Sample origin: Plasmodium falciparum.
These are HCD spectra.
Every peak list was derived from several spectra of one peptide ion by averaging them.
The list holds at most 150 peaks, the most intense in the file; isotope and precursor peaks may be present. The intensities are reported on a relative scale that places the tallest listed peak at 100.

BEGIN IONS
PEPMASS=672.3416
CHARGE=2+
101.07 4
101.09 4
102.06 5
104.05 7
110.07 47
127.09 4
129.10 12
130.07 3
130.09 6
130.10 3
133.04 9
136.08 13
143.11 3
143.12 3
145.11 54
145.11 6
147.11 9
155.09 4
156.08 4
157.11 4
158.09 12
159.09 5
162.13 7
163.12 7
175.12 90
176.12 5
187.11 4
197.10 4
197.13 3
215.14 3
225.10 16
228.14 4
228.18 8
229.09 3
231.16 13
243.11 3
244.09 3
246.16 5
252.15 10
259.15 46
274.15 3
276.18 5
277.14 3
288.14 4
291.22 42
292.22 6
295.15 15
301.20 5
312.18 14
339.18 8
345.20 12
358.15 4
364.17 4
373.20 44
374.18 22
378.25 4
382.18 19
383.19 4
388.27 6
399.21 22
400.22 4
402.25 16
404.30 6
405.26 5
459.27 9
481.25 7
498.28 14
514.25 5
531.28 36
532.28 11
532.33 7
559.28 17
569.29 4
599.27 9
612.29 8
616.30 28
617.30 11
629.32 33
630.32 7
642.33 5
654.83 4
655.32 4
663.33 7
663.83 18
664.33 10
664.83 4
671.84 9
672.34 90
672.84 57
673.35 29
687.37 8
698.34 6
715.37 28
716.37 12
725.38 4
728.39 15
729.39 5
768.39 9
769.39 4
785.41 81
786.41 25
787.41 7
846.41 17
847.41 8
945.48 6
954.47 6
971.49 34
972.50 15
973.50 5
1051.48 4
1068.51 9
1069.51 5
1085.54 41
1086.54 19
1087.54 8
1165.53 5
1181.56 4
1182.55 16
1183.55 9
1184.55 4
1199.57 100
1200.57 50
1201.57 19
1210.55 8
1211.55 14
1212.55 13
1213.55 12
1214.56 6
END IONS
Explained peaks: y1 +R = 175.12, y2 +H = 312.18, y3 +S = 399.21, y4 +V = 498.28, y5 +M = 629.32, y6 +V = 728.39, y7 +G = 785.41, y8 +W = 971.49, y9 +N = 1085.54, b1 +(+144.10)-N = 259.15, b2 +N = 373.20, b3 +W = 559.28, b4 +G = 616.30, b5 +V = 715.37, b6 +M = 846.41, b7 +V = 945.48, y1-H2O = 157.11, y1-NH3 = 158.09, y2-NH3 = 295.15, y3-NH3 = 382.18, y4-NH3 = 481.25, y5-NH3 = 612.29, y7-NH3 = 768.39, y8-NH3 = 954.47, y9-NH3 = 1068.51, b4-NH3 = 599.27, b5-NH3 = 698.34, a1 = 231.16, a2 = 345.20, a3 = 531.28, a5 = 687.37, precursor-H2O++ = 663.33, precursor-NH3++ = 663.83, precursor++ = 672.34, int VS = 187.11, int SH-CO = 197.10, int SH = 225.10, int GVM = 288.14, int NWG = 358.15, immonium M = 104.05, immonium H = 110.07, immonium W = 159.09, tag ion = 145.11, y1 13C = 176.12, y3-NH3 13C = 383.19, y3 13C = 400.22, a3 13C = 532.28, b4 13C = 617.30, y5 13C = 630.32, precursor-NH3++ 13C = 664.33, precursor-NH3++ 13C2 = 664.83, precursor++ 13C = 672.84, precursor++ 13C2 = 673.35, b5 13C = 716.37, y6 13C = 729.39, y7-NH3 13C = 769.39, y7 13C = 786.41, y7 13C2 = 787.41, b6 13C = 847.41, y8 13C = 972.50, y8 13C2 = 973.50, y9-NH3 13C = 1069.51, y9 13C = 1086.54, y9 13C2 = 1087.54
Best candidate: (+144.10)-NNWGVMVSHR, probability 99%
Modified residues: an iTRAQ 4-plex tag on the N-terminus
Monoisotopic mass: 1342.6686 Da
Bonds covered: 9 of 9
From protein: Enolase (ENO, Q8IJN7)
Residues: 376-385
Order not shown by the fragments: none